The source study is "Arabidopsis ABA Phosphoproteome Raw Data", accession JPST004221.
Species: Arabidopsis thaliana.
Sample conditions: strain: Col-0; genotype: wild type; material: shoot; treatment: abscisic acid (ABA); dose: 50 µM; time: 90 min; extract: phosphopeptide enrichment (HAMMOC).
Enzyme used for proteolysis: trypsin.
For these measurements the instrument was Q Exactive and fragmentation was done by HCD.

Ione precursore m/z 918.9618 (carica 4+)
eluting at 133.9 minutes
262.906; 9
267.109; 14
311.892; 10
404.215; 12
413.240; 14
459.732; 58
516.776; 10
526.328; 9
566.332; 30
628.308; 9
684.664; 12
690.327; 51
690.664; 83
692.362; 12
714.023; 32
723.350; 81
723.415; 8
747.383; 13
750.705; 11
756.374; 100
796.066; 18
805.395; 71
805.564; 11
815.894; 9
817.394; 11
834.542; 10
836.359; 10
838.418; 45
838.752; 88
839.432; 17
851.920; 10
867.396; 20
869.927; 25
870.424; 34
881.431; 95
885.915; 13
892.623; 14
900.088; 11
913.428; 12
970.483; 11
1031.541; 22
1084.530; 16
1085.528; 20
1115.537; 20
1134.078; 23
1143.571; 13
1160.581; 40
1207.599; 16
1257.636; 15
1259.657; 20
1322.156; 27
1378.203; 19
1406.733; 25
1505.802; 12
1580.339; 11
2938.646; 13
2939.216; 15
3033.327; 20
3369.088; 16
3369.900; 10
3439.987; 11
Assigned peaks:
mz,ion
692.362,y7
459.732,y9^2+
1031.541,y10
1160.581,y11
1259.657,y12
1406.733,y13
1505.802,y14
267.109,b2
628.308,b18^3+
970.483,b19^2+
690.327,b20^3+
1084.530,b21^2+
723.350,b21^3+
1134.078,b22^2+
756.374,b22^3+
1207.599,b23^2+
805.395,b23^3+
838.418,b24^3+
881.431,b25^3+
1378.203,b26^2+
1143.571,y11-17
690.664,b20^3+ M+1
838.752,b24^3+ M+1
Matches:
* HEGSVATIGITDHAQDHLGEVVFVELPEANSSVSK (fairly high)
Modifications: none; Elemental formula: C159H250N44O56; Calculated monoisotopic mass: 3671.8067 Da; Error: +3.1 ppm; Order not fixed by the main ion series: H1-E2, G3-L18, P27-E28, A29-K35